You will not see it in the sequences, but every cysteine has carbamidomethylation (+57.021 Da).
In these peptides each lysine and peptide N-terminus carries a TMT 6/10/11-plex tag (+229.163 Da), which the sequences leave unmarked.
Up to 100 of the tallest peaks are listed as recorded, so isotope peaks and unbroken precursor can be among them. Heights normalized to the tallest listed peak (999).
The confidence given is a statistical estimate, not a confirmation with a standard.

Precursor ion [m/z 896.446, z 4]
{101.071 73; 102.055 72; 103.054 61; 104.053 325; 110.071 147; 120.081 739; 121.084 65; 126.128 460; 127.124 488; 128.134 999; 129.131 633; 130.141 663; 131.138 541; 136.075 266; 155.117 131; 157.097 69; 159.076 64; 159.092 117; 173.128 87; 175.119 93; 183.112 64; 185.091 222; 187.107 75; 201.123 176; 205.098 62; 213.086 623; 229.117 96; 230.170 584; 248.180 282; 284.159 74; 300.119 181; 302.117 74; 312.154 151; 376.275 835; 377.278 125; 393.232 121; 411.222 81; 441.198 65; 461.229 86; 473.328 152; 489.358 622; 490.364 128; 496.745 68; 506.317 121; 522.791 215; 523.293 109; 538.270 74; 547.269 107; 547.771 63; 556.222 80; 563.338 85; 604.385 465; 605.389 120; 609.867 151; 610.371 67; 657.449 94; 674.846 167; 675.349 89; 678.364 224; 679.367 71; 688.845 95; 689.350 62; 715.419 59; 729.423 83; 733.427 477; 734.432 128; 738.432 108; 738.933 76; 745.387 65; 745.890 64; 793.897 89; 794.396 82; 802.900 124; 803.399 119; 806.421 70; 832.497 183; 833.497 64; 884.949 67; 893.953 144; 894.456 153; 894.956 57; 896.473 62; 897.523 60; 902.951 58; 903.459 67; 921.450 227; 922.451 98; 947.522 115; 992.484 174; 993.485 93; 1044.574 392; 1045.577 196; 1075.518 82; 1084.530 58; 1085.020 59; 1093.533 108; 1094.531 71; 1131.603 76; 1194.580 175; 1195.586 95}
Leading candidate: YLGDQDATMSILDISM(ox)M(ox)TGFSPDVEDLK [moderate] / YLGDQDATM(ox)SILDISM(ox)MTGFSPDVEDLK [very weak] / YLGDQDATM(ox)SILDISMM(ox)TGFSPDVEDLK [very weak]
Taxon: Bos taurus
Observed mass: 3581.755 Da
Interpreted peaks under the best match:
imm. Q 101.071
imm. E 102.055
imm. M 104.053
imm. F 120.081
imm. F iso1 121.084
reporter ion 126.128
reporter ion 127.124
reporter ion 128.134
reporter ion 129.131
reporter ion 130.141
reporter ion 131.138
imm. Y 136.075
int SP-28 157.097
int TG 159.076
int SI-28 173.128
int SI-18 183.112
int SP 185.091
int SI 201.123
int GF 205.098
int PD 213.086
int LD 229.117
whole tag 230.170
int SPD 300.119
int PDV 312.154
y1 376.275
y1 iso1 377.278
b1 393.232
int PDVE 441.198
y2 489.358
y2 iso1 490.364
b2 506.317
y7^2+ 522.791
y7^2+ iso1 523.293
int PDVED 556.222
b3 563.338
y3 604.385
y3 iso1 605.389
b4 678.364
b4 iso1 679.367
y4-18 715.419
y4 733.427
y4 iso1 734.432
b5 806.421
y5 832.497
y5 iso1 833.497
b6 921.450
b6 iso1 922.451
y6 947.522
b7 992.484
b7 iso1 993.485
y7 1044.574
y7 iso1 1045.577
b8-18 1075.518
b8 1093.533
b8 iso1 1094.531
y8 1131.603

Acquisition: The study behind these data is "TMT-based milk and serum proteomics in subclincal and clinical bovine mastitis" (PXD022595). Derived from Bos taurus. BCA protein assay; 35 µg protein reduced (DTT), alkylated (IAA), acetone-precipitated, trypsin-digested; TMT sixplex labelling with pooled internal standard; DDA LC-MS/MS on Q Exactive. Sample conditions: material: serum. Proteolytic enzyme: trypsin. Mass spectrometer used: Q Exactive.